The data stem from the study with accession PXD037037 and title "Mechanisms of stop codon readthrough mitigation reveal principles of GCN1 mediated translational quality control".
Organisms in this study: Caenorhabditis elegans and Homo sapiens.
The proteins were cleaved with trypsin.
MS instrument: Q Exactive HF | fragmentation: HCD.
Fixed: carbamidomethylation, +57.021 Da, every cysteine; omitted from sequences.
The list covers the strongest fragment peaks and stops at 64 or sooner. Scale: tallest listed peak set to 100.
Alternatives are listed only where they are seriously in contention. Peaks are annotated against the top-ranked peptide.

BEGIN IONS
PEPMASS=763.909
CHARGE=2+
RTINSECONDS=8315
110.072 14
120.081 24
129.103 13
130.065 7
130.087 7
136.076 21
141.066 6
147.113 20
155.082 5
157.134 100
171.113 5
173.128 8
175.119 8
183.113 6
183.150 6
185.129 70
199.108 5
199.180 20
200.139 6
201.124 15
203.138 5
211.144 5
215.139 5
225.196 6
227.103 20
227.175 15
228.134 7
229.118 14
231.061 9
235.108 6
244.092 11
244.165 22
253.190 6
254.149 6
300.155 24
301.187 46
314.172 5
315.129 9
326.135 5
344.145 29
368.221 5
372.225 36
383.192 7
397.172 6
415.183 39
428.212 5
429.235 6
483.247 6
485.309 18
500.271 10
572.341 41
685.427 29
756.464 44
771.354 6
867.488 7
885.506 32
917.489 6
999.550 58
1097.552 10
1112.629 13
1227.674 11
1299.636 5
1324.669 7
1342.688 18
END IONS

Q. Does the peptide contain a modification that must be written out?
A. No, none to report.

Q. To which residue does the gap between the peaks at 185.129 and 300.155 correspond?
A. The separation is 115.026, consistent with aspartate (D) at residue mass 115.027.

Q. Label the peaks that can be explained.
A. 147.113 = y1+ +K | 244.165 = y2+ +P | 301.187 = y3+ +G | 372.225 = y4+ +A | 485.309 = y5+ +L | 572.341 = y6+ +S | 685.427 = y7+ +L | 756.464 = y8+ +A | 885.506 = y9+ +E | 999.550 = y10+ +N | 1112.629 = y11+ +L | 1342.688 = y13+ +DD | 185.129 = b2+ +AL | 300.155 = b3+ +D | 415.183 = b4+ +D | 771.354 = b7+ +LNE | 129.103 = y1-H2O+ | 130.087 = y1-NH3+ | 867.488 = y9-H2O+ | 1324.669 = y13-H2O+ | 397.172 = b4-H2O+ | 157.134 = a2+ | 155.082 = internal-GP | 173.128 = internal-LS-CO | 183.113 = internal-LS-H2O | 200.139 = internal-LN-CO | 201.124 = internal-LS | 228.134 = internal-LN | 229.118 = internal-LD | 231.061 = internal-DD | 244.092 = internal-NE | 314.172 = internal-EAL | 315.129 = internal-NEA | 344.145 = internal-LDD | 428.212 = internal-LNEA

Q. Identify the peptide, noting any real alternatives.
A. ALDDLNEALSLAGPK (confidence 0.99)

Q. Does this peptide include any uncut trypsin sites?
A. Missed cleavages: none.

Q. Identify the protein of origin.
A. Tetratricopeptide repeat protein 36 (ttc-36, Q20683, Caenorhabditis elegans), residues 96 to 110.

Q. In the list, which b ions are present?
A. b2, b3, b4 and b7.